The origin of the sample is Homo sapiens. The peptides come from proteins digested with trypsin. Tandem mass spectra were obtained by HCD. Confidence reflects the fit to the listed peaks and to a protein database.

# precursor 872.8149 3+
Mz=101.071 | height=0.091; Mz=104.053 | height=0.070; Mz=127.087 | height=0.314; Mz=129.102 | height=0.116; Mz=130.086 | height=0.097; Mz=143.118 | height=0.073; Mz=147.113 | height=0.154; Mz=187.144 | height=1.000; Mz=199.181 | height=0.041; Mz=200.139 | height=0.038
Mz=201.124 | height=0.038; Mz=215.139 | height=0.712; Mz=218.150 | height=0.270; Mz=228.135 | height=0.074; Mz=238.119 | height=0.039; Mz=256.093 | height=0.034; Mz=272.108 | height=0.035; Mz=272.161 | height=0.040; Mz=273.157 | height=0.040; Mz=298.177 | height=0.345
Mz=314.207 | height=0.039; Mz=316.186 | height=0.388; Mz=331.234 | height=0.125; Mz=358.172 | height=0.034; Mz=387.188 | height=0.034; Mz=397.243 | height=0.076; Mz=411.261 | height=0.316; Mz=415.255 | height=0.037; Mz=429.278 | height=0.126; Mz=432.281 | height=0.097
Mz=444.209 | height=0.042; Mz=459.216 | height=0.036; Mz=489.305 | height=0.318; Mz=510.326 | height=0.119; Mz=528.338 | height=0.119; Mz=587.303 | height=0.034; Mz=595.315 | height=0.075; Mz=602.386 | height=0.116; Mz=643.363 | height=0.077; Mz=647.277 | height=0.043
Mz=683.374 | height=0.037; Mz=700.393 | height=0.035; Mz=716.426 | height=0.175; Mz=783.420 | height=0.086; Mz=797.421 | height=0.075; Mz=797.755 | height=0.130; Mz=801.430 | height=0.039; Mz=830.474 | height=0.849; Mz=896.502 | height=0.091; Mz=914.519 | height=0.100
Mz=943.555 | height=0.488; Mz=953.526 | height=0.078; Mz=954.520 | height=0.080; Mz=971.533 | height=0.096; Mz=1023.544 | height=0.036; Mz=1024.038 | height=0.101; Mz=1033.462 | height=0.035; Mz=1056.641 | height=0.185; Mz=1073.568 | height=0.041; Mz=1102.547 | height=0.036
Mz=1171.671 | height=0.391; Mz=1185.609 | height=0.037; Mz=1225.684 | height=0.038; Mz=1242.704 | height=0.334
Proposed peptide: TLTLVDTGIGMTK(carb)ADLINNLGTIAK (99%)
Calculated monoisotopic mass: 2615.4204 Da
Share of listed intensity explained: 83%
Order not shown by the fragments: T1-L2, L4-V5, T7-G8, M11-K13
Ions assigned:
- y1, 147.113
- y2, 218.150
- y3, 331.234
- y4, 432.281
- y5, 489.305
- y6, 602.386
- y7, 716.426
- y8, 830.474
- y9, 943.555
- y10, 1056.641
- y11, 1171.671
- y12, 1242.704
- b2, 215.139
- b3, 316.186
- b5, 528.338
- b6, 643.363
- b8, 801.430
- b9, 914.519
- b10, 971.533
- y1-H2O, 129.102
- y1-NH3, 130.086
- y2-H2O, 200.139
- y2-NH3, 201.124
- y3-NH3, 314.207
- y4-NH3, 415.255
- y12-NH3, 1225.684
- b3-H2O, 298.177
- b4-H2O, 411.261
- b5-H2O, 510.326
- b8-H2O, 783.420
- b9-H2O, 896.502
- b10-H2O, 953.526
- b12-H2O, 1185.609
- a2, 187.144
- internal IN, 228.135
- internal TGI, 272.161
- internal TK(carb), 273.157
- internal K(carb)AD, 358.172
- internal DTGI, 387.188
- internal TK(carb)AD, 459.216
- Imm-M, 104.053